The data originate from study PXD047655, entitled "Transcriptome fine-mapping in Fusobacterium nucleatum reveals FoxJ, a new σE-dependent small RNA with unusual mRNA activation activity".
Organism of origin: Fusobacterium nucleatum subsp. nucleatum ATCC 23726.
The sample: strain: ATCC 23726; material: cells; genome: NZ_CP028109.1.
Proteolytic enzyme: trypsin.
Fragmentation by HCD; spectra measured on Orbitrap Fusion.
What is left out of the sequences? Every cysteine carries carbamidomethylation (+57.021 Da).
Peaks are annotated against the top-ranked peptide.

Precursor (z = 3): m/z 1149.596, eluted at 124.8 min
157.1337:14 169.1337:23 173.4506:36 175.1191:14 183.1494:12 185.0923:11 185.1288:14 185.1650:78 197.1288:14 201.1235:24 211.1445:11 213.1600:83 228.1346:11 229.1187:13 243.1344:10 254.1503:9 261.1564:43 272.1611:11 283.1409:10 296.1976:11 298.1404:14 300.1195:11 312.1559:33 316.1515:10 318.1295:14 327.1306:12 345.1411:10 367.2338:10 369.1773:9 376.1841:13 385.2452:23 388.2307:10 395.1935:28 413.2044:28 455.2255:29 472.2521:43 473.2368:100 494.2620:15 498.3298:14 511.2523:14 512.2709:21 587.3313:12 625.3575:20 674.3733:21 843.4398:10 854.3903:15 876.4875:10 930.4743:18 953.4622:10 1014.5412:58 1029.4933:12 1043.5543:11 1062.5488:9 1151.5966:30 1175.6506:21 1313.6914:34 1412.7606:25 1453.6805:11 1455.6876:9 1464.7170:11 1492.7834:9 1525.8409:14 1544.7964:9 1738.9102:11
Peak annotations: none made
Possible sequences: no peptide assigned